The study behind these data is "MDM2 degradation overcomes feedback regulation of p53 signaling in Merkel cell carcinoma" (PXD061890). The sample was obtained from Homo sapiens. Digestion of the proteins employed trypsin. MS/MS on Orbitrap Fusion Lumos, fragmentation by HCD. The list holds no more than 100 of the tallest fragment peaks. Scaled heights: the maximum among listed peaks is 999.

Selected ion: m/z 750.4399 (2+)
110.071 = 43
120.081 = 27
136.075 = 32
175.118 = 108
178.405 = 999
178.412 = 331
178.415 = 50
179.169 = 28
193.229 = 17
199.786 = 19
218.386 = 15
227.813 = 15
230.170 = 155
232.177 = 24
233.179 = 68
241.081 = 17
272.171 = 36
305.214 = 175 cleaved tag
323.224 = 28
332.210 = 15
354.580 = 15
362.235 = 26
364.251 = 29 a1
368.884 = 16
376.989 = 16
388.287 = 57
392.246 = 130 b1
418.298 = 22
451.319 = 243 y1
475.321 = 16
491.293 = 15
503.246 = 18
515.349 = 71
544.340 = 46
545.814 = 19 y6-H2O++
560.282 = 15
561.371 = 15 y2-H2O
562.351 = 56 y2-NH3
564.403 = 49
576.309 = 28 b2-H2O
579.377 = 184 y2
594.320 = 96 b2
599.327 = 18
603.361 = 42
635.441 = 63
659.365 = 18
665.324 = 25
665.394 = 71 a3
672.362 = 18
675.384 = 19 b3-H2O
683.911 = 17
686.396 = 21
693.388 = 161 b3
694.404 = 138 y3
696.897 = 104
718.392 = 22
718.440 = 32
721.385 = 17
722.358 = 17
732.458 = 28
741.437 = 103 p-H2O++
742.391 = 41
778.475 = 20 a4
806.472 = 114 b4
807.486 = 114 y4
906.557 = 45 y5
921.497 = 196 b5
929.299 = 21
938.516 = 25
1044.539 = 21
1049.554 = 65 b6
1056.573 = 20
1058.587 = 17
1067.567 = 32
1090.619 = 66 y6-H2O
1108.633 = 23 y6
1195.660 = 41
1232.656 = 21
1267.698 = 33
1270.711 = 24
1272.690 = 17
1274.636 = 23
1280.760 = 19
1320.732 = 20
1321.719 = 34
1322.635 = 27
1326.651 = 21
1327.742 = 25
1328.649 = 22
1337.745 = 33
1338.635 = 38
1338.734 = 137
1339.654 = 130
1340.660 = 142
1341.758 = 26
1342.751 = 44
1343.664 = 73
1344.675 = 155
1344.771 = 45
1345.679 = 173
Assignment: [+304.2071]-SW[+15.9949]VIDQK[+304.2071] (90%)
Mods: a TMTpro tag on the N-terminus, oxidation on W2 and a TMTpro tag on K7
Theoretical neutral mass: 1498.8641 Da
Precursor mass error: +0.8 ppm
Explained intensity: 33%
Bond coverage: 6 of 6
Measured neutral mass: 1498.865 Da
Stretches of unproven order: none